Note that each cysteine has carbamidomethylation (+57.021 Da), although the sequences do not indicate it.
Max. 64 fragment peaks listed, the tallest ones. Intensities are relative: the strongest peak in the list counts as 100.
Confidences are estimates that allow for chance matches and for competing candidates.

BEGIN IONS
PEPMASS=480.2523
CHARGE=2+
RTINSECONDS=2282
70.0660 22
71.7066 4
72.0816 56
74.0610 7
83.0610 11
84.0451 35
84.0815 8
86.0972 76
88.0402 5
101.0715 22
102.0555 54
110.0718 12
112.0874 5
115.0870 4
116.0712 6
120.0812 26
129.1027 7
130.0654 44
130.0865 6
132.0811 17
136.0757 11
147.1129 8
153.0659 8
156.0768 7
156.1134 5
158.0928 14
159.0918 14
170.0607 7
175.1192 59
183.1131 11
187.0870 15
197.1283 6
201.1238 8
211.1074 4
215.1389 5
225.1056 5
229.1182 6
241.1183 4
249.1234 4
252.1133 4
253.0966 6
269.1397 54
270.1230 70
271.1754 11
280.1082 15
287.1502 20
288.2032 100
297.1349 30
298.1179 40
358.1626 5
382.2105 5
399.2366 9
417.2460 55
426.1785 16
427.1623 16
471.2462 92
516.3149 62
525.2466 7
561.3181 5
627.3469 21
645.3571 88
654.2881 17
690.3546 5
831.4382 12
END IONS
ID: GAWEQQIK
Confidence: almost certain, 98%
Other possibilities: none close
Theoretical neutral mass: 958.4872 Da; Matched intensity: 41%; Bond coverage: 4 of 7
Interpreted peaks: y(1) (147.11); y(4) (516.31); y(5) (645.36); y(6) (831.44); y(1)-18 (129.10); y(1)-17 (130.09); y(5)-18 (627.35); b(3)-18 (297.13); b(4)-18 (426.18); a(2) (101.07); a(3) (287.15); parent-18^2 (471.25); immonium E-18 (84.05); immonium K-17 (84.08); immonium L/I (86.10); immonium E (102.06); immonium W (159.09)

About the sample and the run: Proteins were subjected to digestion with trypsin. Ions fragmented via HCD.